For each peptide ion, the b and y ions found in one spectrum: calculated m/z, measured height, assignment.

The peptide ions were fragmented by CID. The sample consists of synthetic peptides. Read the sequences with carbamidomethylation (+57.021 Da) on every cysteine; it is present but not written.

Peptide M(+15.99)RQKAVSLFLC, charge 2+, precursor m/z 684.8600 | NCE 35
1190.671,636(b10)  1077.587,3816(b9)  1065.576,105(y9)  937.518,185(y8)  930.519,4607(b8)
817.435,631(b7)  809.423,102(y7)  738.385,1069(y6)  730.403,5498(b6)  639.317,3655(y5)
631.334,5527(b5)  595.839,10000(b10 2+)  560.297,1721(b4)  552.285,2189(y4)  539.297,3210(b9 2+)
533.292,209(y9 2+)  469.262,741(y8 2+)  465.763,813(b8 2+)  439.201,3428(y3)  432.202,298(b3)
409.221,557(b7 2+)  304.144,519(b2)  292.133,2820(y2)

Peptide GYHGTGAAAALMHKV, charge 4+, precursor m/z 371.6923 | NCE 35
911.513,6(y9)  857.390,44(b10)  840.476,61(y8)  786.353,40(b9)  769.439,42(y7)
715.316,105(b8)  698.402,203(y6)  644.279,858(b7)  632.335,71(y13 2+)  627.365,451(y5)
619.790,38(b13 2+)  573.242,729(b6)  563.805,117(y12 2+)  551.261,24(b12 2+)  516.220,538(b5)
514.281,926(y4)  485.741,629(b11 2+)  484.771,1636(y10 2+)  456.260,2281(y9 2+)  456.228,2281(b14 3+)
429.199,517(b10 2+)  421.892,2175(y13 3+)  420.742,10000(y8 2+)  415.172,211(b4)  413.529,101(b13 3+)
393.680,335(b9 2+)  385.223,8276(y7 2+)  383.240,612(y3)  376.206,101(y12 3+)  358.162,861(b8 2+)
358.151,861(b3)  357.199,913(y11 3+)  349.705,4104(y6 2+)  323.516,843(y10 3+)  322.643,646(b7 2+)
304.509,1353(y9 3+)  287.124,467(b6 2+)  280.830,3330(y8 3+)  257.151,748(y7 3+)  246.181,362(y2)
233.472,67(y6 3+)  221.092,1764(b2)  209.793,33(y5 3+)  208.090,18(b4 2+)  192.124,75(y3 2+)
172.098,45(y4 3+)  128.418,36(y3 3+)  123.594,11(y2 2+)  118.086,298(y1)

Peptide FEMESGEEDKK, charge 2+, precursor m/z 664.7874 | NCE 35
1182.462,895(b10)  1181.499,537(y10)  1054.367,3987(b9)  1052.456,8838(y9)  939.340,584(b8)
921.416,4966(y8)  810.297,864(b7)  792.373,9136(y7)  705.341,3638(y6)  681.255,198(b6)
648.320,858(y5)  624.233,850(b5)  591.735,2100(b10 2+)  591.253,2100(y10 2+)  537.201,1305(b4)
526.732,10000(y9 2+)  519.277,1696(y4)  461.212,167(y8 2+)  408.159,1132(b3)  396.690,161(y7 2+)
390.235,1075(y3)  353.174,6(y6 2+)  277.118,4944(b2)  275.208,2800(y2)

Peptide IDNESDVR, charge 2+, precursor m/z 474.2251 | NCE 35
834.359,1580(y7)  773.331,1499(b7)  719.332,5088(y6)  674.263,2319(b6)  605.289,1125(y5)
559.236,4417(b5)  417.683,2507(y7 2+)  389.214,10000(y3)  360.170,1726(y6 2+)  343.161,761(b3)
303.148,494(y5 2+)  274.187,5684(y2)  229.118,2252(b2)  175.119,2537(y1)

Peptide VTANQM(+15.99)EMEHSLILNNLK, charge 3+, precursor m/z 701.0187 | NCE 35
1613.766,7(b14)  1587.787,9(y13)  1387.598,10(b12)  1274.514,9(b11)  1187.482,95(b10)
1180.668,15(y10)  1051.626,149(y9)  1050.423,54(b9)  1001.490,1576(y17 2+)  977.972,194(b17 2+)
950.966,10000(y16 2+)  921.430,359(b16 2+)  921.380,359(b8)  915.448,4402(y15 2+)  914.567,606(y8)
864.408,91(b15 2+)  858.426,1448(y14 2+)  827.535,533(y7)  807.387,166(b14 2+)  794.397,2839(y13 2+)
790.340,111(b7)  750.845,259(b13 2+)  720.879,478(y12 2+)  714.451,1454(y6)  694.303,140(b12 2+)
661.297,160(b6)  656.358,966(y11 2+)  637.761,531(b11 2+)  601.367,1223(y5)  594.245,353(b10 2+)
590.838,221(y10 2+)  526.317,548(y9 2+)  514.262,253(b5)  488.283,421(y4)  414.271,64(y7 2+)
386.203,295(b4)  374.240,125(y3)  357.729,149(y6 2+)  301.187,28(y5 2+)  272.160,67(b3)
260.197,56(y2)  201.123,97(b2)

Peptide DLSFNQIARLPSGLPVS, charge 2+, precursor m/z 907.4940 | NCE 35
1708.938,3(b16)  1698.954,3(y16)  1609.870,2(b15)  1585.870,27(y15)  1512.817,9805(b14)
1498.838,36(y14)  1399.733,619(b13)  1351.769,554(y13)  1342.711,735(b12)  1255.679,395(b11)
1237.726,406(y12)  1158.627,10000(b10)  1109.668,986(y11)  1045.542,2759(b9)  996.584,2944(y10)
925.547,2554(y9)  889.441,1284(b8)  854.973,4087(b16 2+)  849.981,156(y16 2+)  818.404,1136(b7)
805.438,1478(b15 2+)  793.438,812(y15 2+)  769.445,2576(y8)  756.912,4275(b14 2+)  749.922,480(y14 2+)
705.320,334(b6)  700.370,864(b13 2+)  676.388,41(y13 2+)  656.361,7095(y7)  628.343,63(b11 2+)
619.367,47(y12 2+)  579.817,34(b10 2+)  577.262,111(b5)  559.309,135(y6)  555.338,49(y11 2+)
523.275,148(b9 2+)  472.277,165(y5)  463.277,51(y9 2+)  463.219,51(b4)  415.255,270(y4)
316.150,34(b3)  302.171,2522(y3)

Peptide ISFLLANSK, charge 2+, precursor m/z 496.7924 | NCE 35
879.493,2444(y8)  846.472,74(b8)  792.461,10000(y7)  759.440,289(b7)  645.397,5342(b6)
645.393,5342(y6)  574.360,2527(b5)  532.309,7690(y5)  461.276,3398(b4)  440.250,251(y8 2+)
419.225,6406(y4)  396.734,2937(y7 2+)  348.192,3867(b3)  348.188,3867(y3)  234.145,456(y2)
201.123,2605(b2)  147.113,24(y1)

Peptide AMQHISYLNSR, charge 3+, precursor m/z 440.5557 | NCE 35
989.516,8(y8)  944.466,89(b8)  852.457,140(y7)  831.382,1226(b7)  739.373,575(y6)
668.318,1570(b6)  652.341,2025(y5)  624.811,2360(y10 2+)  581.286,482(b5)  573.274,81(b10 2+)
559.291,10000(y9 2+)  529.758,364(b9 2+)  495.262,581(y8 2+)  489.278,3440(y4)  472.737,1707(b8 2+)
468.202,519(b4)  426.732,417(y7 2+)  416.195,1740(b7 2+)  376.194,6460(y3)  370.190,295(y6 2+)
334.663,1709(b6 2+)  331.143,201(b3)  326.674,1224(y5 2+)  291.147,337(b5 2+)  262.151,631(y2)
245.143,1538(y4 2+)  203.085,1158(b2)  188.601,129(y3 2+)  175.119,1643(y1)

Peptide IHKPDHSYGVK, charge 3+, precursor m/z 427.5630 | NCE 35
1035.501,22(b9)  1030.532,18(y9)  902.437,1106(y8)  815.416,31(b7)  805.384,292(y7)
728.384,179(b6)  690.357,1813(y6)  591.325,1048(b5)  584.299,7466(y10 2+)  567.788,4997(b10 2+)
553.298,2758(y5)  518.254,705(b9 2+)  515.769,10000(y9 2+)  489.743,205(b8 2+)  476.298,124(b4)
466.266,742(y4)  451.722,1649(y8 2+)  408.212,534(b7 2+)  403.196,150(y7 2+)  379.245,486(b3)
364.696,1709(b6 2+)  345.682,3506(y6 2+)  303.203,211(y3)  296.166,2439(b5 2+)  277.153,38(y5 2+)
251.150,5884(b2)  246.181,35(y2)  190.126,108(b3 2+)  147.113,546(y1)